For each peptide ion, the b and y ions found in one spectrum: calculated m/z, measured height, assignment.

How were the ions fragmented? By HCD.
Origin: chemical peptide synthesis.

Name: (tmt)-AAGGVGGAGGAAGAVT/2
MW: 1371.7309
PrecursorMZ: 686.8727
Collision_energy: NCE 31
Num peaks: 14
219.134 67 y2
301.207 11 b1
372.244 11 b2
486.287 22 b4
585.356 89 b5
642.377 44 b6
699.399 78 b7
770.436 100 b8
827.457 56 b9
884.479 78 b10
955.516 89 b11
1026.553 56 b12
1083.574 44 b13
1154.612 78 b14

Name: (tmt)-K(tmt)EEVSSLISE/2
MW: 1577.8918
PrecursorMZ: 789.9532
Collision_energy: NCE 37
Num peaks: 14
148.060 7 y1
235.092 18 y2
348.177 1 y3
516.310 47 b5^2+
559.827 100 b6^2+
587.428 4 b1
616.369 33 b7^2+
672.911 7 b8^2+
716.471 3 b2
845.513 7 b3
944.582 4 b4
1031.614 5 b5
1118.646 9 b6
1231.730 3 b7

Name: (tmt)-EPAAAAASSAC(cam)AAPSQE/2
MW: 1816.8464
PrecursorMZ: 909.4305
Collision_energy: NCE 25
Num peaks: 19
276.119 7 y2
359.213 3 b1
363.151 5 y3
460.204 100 y4
527.303 1 b3
531.241 16 y5
598.340 2 b4
602.278 2 y6
669.377 3 b5
740.414 5 b6
762.309 3 y7
811.451 7 b7
833.346 1 y8
898.483 4 b8
985.515 2 b9
1056.552 6 b10
1216.583 4 b11
1287.620 11 b12
1358.657 44 b13

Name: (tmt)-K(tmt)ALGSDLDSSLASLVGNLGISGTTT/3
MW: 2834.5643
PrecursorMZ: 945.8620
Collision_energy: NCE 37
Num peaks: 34
120.066 3 y1
221.113 12 y2
294.218 3 b1^2+
322.161 1 y3
329.736 3 b2^2+
386.278 3 b3^2+
414.789 1 b4^2+
458.305 3 b5^2+
515.818 45 b6^2+
572.361 13 b7^2+
587.428 9 b1
629.874 72 b8^2+
658.465 5 b2
673.390 33 b9^2+
716.906 100 b10^2+
749.404 3 y8
771.549 5 b3
773.448 59 b11^2+
808.967 86 b12^2+
828.571 3 b4
852.483 76 b13^2+
909.025 15 b14^2+
958.559 8 b15^2+
987.070 8 b16^2+
1030.630 10 b6
1044.091 5 b17^2+
1100.633 3 b18^2+
1129.144 3 b19^2+
1143.714 4 b7
1258.741 9 b8
1345.773 1 b9
1432.805 3 b10
1545.889 3 b11
1616.926 3 b12

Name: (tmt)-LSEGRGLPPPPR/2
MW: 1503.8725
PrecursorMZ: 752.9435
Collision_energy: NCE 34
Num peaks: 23
175.119 68 y1
272.172 24 y2
343.254 24 b1
369.224 18 y3
430.286 9 b2
466.277 18 y4
471.782 14 b7^2+
473.783 61 y9^2+
520.309 44 b8^2+
538.304 7 y10^2+
559.329 41 b3
563.330 78 y5
568.835 100 b9^2+
581.820 16 y11^2+
617.361 81 b10^2+
665.888 38 b11^2+
676.414 12 y6
733.436 46 y7
772.451 24 b5
829.473 10 b6
942.557 43 b7
946.558 14 y9
1039.610 11 b8

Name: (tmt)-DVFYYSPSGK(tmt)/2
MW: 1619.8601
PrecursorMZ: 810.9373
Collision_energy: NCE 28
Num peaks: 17
345.197 60 b1
376.276 12 y1
433.297 11 y2
444.266 61 b2
520.329 5 y3
591.334 68 b3
617.382 100 y4
704.414 77 y5
754.397 70 b4
867.477 54 y6
917.461 42 b5
1004.493 35 b6
1030.541 32 y7
1177.609 23 y8
1188.578 2 b8
1245.599 2 b9
1276.677 9 y9

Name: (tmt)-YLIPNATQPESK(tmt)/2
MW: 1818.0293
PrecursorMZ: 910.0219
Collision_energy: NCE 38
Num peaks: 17
376.276 10 y1
393.234 60 b1
463.308 19 y2
506.318 100 b2
600.825 1 y9^2+
619.402 53 b3
689.403 57 y4
817.462 5 y5
830.497 2 b5
901.534 3 b6
918.509 5 y6
989.547 3 y7
1002.582 2 b7
1103.589 2 y8
1130.641 2 b8
1200.642 24 y9
1313.726 2 y10

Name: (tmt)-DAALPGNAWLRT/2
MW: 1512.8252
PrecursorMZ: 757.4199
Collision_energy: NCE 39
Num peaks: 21
276.167 7 y2
345.197 54 b1
389.251 7 y3
416.234 44 b2
487.271 100 b3
575.330 5 y4
600.355 93 b4
646.367 7 y5
697.408 2 b5
697.891 9 b11^2+
754.430 7 b6
760.410 2 y6
817.432 4 y7
868.473 13 b7
914.484 41 y8
939.510 22 b8
1027.568 8 y9
1098.605 9 y10
1125.589 4 b9
1169.643 24 y11
1238.673 2 b10

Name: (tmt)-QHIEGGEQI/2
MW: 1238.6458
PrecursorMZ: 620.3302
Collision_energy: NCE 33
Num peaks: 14
132.102 5 y1
260.160 18 y2
358.229 15 b1
369.211 34 b4^2+
397.722 17 b5^2+
426.232 45 b6^2+
490.754 100 b7^2+
495.288 63 b2
554.783 98 b8^2+
608.372 45 b3
737.414 44 b4
794.436 17 b5
851.457 19 b6
980.500 57 b7

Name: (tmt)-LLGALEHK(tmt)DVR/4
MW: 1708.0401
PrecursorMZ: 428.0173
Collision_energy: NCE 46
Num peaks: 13
175.119 39 y1
274.187 100 y2
295.182 2 y5^3+
338.196 1 y6^3+
343.254 81 b1
373.740 2 y4^2+
389.214 5 y3
442.269 4 y5^2+
456.338 35 b2
506.790 2 y6^2+
513.360 88 b3
584.397 31 b4
697.481 3 b5

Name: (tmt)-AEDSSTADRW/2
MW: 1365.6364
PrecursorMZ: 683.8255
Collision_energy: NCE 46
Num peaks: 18
205.097 8 y1
301.207 29 b1
361.198 65 y2
430.250 28 b2
476.225 2 y3
545.277 100 b3
547.262 5 y4
581.781 3 b9^2+
632.309 36 b4
648.310 3 y5
719.341 36 b5
735.342 4 y6
820.389 16 b6
822.374 32 y7
891.426 5 b7
937.401 6 y8
1006.453 21 b8
1066.444 2 y9

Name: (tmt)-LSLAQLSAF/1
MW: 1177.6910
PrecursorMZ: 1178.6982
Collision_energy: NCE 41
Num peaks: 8
343.254 45 b1
430.286 73 b2
543.370 63 b3
614.407 75 b4
742.466 100 b5
855.550 35 b6
942.582 21 b7
1013.619 6 b8

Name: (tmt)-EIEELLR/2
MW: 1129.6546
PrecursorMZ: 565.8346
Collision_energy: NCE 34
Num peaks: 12
175.119 80 y1
288.203 5 y2
359.213 22 b1
401.287 31 y3
472.297 15 b2
530.330 24 y4
601.339 33 b3
659.372 8 y5
730.382 100 b4
772.456 27 y6
843.466 80 b5
956.550 33 b6

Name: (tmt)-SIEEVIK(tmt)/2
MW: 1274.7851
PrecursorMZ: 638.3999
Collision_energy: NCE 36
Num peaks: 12
317.202 73 b1
376.276 100 y1
430.286 38 b2
489.360 62 y2
559.329 58 b3
588.428 46 y3
688.371 97 b4
717.471 45 y4
787.440 91 b5
846.513 50 y5
900.524 49 b6
959.597 29 y6